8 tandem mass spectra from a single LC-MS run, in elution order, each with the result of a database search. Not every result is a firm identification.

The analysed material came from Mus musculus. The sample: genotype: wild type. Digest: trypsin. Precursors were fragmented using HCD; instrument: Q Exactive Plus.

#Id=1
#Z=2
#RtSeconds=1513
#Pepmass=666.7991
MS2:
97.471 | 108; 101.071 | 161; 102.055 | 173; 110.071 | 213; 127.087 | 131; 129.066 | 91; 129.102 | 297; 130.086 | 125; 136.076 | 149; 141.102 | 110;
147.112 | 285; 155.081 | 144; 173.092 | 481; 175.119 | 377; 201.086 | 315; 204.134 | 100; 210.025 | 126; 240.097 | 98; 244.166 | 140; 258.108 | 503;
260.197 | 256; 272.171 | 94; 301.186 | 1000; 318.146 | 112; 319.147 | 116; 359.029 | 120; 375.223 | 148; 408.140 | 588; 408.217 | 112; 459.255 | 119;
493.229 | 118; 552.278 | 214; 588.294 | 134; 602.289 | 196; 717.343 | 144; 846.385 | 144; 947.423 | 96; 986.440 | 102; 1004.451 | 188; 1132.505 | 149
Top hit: AEGAGTEEEGTPK[+57.0215], probability 20% / AEGAGTEEE[+57.0215]GTPK, probability 10% / something else, probability 70%
The site of the modification is ambiguous.
Observed mass: 1331.584 Da
Matched peaks for the leading candidate:
| m/z | ion |
|---|---|
| 204.134 | y1 |
| 301.186 | y2 |
| 459.255 | y4 |
| 588.294 | y5 |
| 717.343 | y6 |
| 846.385 | y7 |
| 947.423 | y8 |
| 1004.451 | y9 |
| 1132.505 | y11 |
| 201.086 | b2 |
| 258.108 | b3 |
| 986.440 | y9-H2O |
| 240.097 | b3-H2O |
| 173.092 | a2 |
| 101.071 | internal-GA-CO |
| 129.066 | internal-GA |
| 102.055 | imm E |

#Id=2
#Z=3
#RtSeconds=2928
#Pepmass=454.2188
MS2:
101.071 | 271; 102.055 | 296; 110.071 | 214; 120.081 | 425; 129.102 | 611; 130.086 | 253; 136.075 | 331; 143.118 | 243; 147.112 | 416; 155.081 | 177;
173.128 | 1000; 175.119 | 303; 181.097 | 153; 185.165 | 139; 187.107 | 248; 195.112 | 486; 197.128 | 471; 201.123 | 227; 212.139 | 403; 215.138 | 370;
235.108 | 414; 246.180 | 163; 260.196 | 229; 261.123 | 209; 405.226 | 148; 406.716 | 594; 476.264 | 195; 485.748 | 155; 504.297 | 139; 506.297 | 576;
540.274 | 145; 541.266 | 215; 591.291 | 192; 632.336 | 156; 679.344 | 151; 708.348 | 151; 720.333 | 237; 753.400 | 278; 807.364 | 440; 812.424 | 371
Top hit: DFQSGQH[+57.0215]VMVR, probability 35% / something else, probability 65%
Observed mass: 1359.635 Da
Matched peaks:
| m/z | ion |
|---|---|
| 175.119 | y1 |
| 405.226 | y3 |
| 504.297 | y4 |
| 485.748 | y8++ |
| 541.266 | y9-NH3++ |
| 235.108 | a2 |
| 101.071 | imm Q |
| 110.071 | imm H |
| 120.081 | imm F |

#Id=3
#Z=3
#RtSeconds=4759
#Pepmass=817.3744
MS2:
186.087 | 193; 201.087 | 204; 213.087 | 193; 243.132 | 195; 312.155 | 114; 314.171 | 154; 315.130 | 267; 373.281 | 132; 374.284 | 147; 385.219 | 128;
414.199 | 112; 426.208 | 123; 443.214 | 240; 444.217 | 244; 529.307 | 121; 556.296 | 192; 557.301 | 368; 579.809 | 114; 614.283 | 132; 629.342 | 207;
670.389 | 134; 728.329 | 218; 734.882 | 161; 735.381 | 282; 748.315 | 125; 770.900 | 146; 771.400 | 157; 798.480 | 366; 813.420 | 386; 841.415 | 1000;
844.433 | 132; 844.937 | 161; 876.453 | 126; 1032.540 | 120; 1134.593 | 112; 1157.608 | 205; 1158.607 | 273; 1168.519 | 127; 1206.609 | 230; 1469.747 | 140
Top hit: RLN[+0.9840]DNGGLPPVSVDTEESHDSNP, probability 30% / RLNDN[+0.9840]GGLPPVSVDTEESHDSNP, probability 30% / something else, probability 40%
The site of the modification is ambiguous.
Observed mass: 2449.101 Da
Matched peaks for the leading candidate:
| m/z | ion |
|---|---|
| 385.219 | b3 |
| 614.283 | b5 |
| 728.329 | b7 |
| 841.415 | b8 |
| 1134.593 | b11 |
| 213.087 | y2-NH3 |
| 748.315 | y14-NH3++ |
| 813.420 | a8 |

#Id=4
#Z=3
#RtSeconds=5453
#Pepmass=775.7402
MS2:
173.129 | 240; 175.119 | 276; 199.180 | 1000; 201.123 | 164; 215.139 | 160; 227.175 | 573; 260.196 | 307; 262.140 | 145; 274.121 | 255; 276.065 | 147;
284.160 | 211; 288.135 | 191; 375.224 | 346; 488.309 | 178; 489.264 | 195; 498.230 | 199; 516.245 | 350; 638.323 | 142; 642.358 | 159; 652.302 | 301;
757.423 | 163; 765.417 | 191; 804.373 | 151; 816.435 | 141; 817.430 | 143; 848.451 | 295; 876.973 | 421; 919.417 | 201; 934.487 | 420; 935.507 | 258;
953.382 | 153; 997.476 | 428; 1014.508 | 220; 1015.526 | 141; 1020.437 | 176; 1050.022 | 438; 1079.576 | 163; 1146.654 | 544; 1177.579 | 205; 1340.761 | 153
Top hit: IIAC[+57.0215]DGGGGALGHPK[+57.0215]VYINLDK, probability 70% / something else, probability 30%
Observed mass: 2324.199 Da
Matched peaks:
| m/z | ion |
|---|---|
| 262.140 | y2 |
| 375.224 | y3 |
| 489.264 | y4 |
| 765.417 | y6 |
| 1146.654 | y9 |
| 642.358 | y10++ |
| 876.973 | y17++ |
| 934.487 | y18++ |
| 1014.508 | y19++ |
| 1050.022 | y20++ |
| 227.175 | b2 |
| 199.180 | a2 |
| 276.065 | internal-C[+57.0215]D |

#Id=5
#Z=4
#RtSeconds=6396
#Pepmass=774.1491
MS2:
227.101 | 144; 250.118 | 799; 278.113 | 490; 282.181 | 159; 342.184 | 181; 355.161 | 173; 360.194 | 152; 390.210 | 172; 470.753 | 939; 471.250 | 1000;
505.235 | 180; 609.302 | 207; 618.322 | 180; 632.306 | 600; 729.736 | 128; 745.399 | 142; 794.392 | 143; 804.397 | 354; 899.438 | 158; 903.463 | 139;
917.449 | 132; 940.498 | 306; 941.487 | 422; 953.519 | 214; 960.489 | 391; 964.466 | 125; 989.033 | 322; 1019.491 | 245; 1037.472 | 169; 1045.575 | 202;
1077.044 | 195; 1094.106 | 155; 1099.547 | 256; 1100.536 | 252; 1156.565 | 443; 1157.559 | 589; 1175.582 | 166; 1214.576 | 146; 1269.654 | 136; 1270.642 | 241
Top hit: not identified
Observed mass: 3092.567 Da

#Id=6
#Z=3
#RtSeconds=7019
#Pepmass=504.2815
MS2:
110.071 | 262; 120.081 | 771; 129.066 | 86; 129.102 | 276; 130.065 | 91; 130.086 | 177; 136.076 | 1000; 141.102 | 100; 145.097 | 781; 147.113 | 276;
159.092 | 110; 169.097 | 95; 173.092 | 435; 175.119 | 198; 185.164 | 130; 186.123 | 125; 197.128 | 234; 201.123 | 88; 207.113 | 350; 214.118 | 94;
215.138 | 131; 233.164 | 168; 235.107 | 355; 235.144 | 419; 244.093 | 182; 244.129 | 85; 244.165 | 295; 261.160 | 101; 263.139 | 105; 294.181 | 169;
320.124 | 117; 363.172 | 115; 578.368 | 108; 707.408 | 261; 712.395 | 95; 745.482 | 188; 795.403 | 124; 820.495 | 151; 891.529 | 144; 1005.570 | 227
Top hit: TAAYVNAIEK[+57.0215]VFK, probability 75% / something else, probability 25%
Observed mass: 1509.823 Da
Matched peaks:
| m/z | ion |
|---|---|
| 147.113 | y1 |
| 294.181 | y2 |
| 197.128 | y3++ |
| 578.368 | y4 |
| 707.408 | y5 |
| 820.495 | y6 |
| 891.529 | y7 |
| 1005.570 | y8 |
| 173.092 | b2 |
| 244.129 | b3 |
| 129.102 | y1-H2O |
| 130.086 | y1-NH3 |
| 145.097 | a2 |
| 186.123 | internal-VN-CO |
| 207.113 | internal-AY-CO |
| 214.118 | internal-VN |
| 235.107 | internal-AY |
| 235.144 | internal-YV-CO |
| 263.139 | internal-YV |
| 120.081 | imm F |
| 136.076 | imm Y |

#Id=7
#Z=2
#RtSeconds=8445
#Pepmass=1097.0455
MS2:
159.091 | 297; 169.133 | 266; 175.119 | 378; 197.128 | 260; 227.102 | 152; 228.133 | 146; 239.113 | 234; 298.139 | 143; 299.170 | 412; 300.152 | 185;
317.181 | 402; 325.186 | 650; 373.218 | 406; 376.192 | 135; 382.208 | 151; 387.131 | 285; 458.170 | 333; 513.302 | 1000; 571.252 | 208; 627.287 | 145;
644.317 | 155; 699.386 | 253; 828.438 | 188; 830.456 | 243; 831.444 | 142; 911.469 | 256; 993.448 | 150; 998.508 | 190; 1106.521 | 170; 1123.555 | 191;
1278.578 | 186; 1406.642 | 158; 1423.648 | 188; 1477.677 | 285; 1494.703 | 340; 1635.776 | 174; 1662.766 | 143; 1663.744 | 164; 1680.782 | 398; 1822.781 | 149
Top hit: QIEGHTIC[+57.0215]ALGDGAAWPVQGL, probability 90%
Precursor error: +3.7 ppm | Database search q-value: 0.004 | Protein's organism: Mus musculus | Observed mass: 2192.076 Da
Matched peaks:
| m/z | ion |
|---|---|
| 317.181 | y3 |
| 513.302 | y5 |
| 699.386 | y6 |
| 1123.555 | b10 |
| 1423.648 | b14 |
| 1494.703 | b15 |
| 1680.782 | b16 |
| 299.170 | y3-H2O |
| 300.152 | y3-NH3 |
| 993.448 | b9-NH3 |
| 1106.521 | b10-NH3 |
| 1278.578 | b12-NH3 |
| 1406.642 | b14-NH3 |
| 1477.677 | b15-NH3 |
| 1662.766 | b16-H2O |
| 1663.744 | b16-NH3 |
| 169.133 | internal-PV-CO |
| 197.128 | internal-PV |
| 228.133 | internal-VQ |
| 239.113 | internal-HT |
| 325.186 | internal-PVQ |
| 382.208 | internal-PVQG |
| 159.091 | imm W |

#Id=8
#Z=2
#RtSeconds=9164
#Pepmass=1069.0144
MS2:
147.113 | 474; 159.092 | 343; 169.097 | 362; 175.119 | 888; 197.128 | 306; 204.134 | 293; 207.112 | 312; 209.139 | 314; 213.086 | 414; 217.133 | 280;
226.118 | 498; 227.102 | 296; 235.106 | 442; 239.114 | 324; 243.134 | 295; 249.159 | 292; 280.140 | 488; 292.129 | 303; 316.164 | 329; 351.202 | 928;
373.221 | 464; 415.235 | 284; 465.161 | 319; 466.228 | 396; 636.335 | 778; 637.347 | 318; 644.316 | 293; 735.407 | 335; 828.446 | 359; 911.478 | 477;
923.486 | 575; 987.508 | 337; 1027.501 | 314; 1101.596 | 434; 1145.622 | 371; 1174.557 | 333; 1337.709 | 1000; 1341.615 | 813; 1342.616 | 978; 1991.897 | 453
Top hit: YADDSFTPAFVSTVGIDFK[+57.0215], probability 40% / something else, probability 60%
Observed mass: 2136.014 Da
Matched peaks:
| m/z | ion |
|---|---|
| 204.134 | y1 |
| 351.202 | y2 |
| 466.228 | y3 |
| 636.335 | y5 |
| 735.407 | y6 |
| 923.486 | y8 |
| 1337.709 | y12 |
| 235.106 | b2 |
| 465.161 | b4 |
| 207.112 | a2 |
| 316.164 | internal-PAF |
| 415.235 | internal-PAFV |